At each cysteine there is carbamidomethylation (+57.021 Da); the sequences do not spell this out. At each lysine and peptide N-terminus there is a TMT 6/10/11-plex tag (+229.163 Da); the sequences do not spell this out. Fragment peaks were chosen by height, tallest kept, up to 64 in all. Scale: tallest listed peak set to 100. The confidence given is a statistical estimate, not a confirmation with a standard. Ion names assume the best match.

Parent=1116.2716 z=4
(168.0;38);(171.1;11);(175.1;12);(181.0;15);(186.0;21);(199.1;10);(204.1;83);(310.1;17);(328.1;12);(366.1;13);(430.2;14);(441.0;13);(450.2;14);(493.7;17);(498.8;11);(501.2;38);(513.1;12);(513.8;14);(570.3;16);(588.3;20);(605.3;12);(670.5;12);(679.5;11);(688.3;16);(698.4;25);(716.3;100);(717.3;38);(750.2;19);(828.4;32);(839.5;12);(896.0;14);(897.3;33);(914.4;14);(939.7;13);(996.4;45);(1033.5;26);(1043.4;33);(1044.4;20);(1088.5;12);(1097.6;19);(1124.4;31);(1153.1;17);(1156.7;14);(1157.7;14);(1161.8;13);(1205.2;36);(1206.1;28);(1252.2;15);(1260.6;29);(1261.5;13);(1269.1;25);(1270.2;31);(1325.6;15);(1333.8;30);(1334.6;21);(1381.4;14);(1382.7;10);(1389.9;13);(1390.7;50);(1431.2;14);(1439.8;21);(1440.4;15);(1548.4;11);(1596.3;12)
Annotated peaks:
175.1: y1
430.2: b2
493.7: y9-H3PO4++
501.2: b3
570.3: b4-H2O
588.3: b4
679.5: b11++
688.3: y5-H3PO4 or a5
698.4: b5-H2O
716.3: b5
717.3: b5 isotope
839.5: y16-H3PO4++
896.0: y17-H3PO4++
914.4: b7
1033.5: y20-H3PO4++
1043.4: b8
1044.4: b8 isotope
1097.6: y21-H3PO4++
1156.7: b9
1205.2: y23-H3PO4++
1269.1: y24-H3PO4++
1333.8: y25-H3PO4++
1382.7: y25++ or y38+++
Candidate sequences: {"SLASQPTELNSEVLEQSQQSTSLTFGEGAESPGGQS(+79.97)CRR": 0.70, "SLASQPTELNSEVLEQSQQSTSLTFGEGAES(+79.97)PGGQSCRR": 0.30}
Positional isomers that this scan does not fully resolve.
From protein: FERM, ARHGEF and pleckstrin domain-containing protein 1 (FARP1, Q9Y4F1) | Precursor neutral mass: 4461.057 Da

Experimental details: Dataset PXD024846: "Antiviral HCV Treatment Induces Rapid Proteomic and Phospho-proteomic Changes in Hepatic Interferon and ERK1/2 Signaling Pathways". This one is from Homo sapiens. The instrument in this experiment was Orbitrap Fusion. Fragment tolerance: 0.5 m/z.